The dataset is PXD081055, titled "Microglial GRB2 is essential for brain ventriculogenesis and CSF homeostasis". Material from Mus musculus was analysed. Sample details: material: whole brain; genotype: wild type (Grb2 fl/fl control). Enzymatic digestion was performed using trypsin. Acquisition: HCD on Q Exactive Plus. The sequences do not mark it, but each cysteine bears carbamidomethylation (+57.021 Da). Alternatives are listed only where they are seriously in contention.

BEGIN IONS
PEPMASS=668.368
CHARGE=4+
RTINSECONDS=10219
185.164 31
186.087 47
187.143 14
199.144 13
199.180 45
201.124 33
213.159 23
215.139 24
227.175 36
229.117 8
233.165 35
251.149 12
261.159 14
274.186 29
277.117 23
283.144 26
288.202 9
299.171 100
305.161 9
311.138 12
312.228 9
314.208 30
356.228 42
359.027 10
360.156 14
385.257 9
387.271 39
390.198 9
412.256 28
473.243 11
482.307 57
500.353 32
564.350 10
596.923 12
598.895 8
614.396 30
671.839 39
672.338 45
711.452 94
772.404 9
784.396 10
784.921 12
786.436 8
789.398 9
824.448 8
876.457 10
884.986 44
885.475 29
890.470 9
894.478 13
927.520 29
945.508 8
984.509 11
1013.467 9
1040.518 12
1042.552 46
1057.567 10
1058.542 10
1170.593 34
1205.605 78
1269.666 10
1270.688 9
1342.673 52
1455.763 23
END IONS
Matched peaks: 185.164 [int. LV-CO] | 186.087 [b2] | 187.143 [int. TI-CO] | 199.180 [int. IL-CO] | 201.124 [int. IS] | 213.159 [int. LV] | 215.139 [int. TI] | 227.175 [int. IL] | 233.165 [int. LF-CO] | 251.149 [int. IH] | 261.159 [int. LF] | 274.186 [y2] | 277.117 [int. FE] | 299.171 [b3] | 314.208 [int. ISL] | 356.228 [y6++] | 387.271 [y3] | 390.198 [int. LFE] | 412.256 [b4] | 500.353 [y4] | 614.396 [y5] | 671.839 [y11++] | 672.338 [y11++ M+1] | 711.452 [y6] | 784.921 [y13++] | 876.457 [y15-NH3++] | 884.986 [y15++] | 885.475 [b8-NH3] | 927.520 [y8] | 1042.552 [y9] | 1205.605 [y10] | 1342.673 [y11] | 1455.763 [y12]
Call: NAILFETISLIIHYDSEPNLLVR (firm)
Mods: none; Molecular formula: C123H196N30O36; Theoretical neutral mass: 2669.4429 Da; Share of listed intensity explained: 75%; Taxon: Mus musculus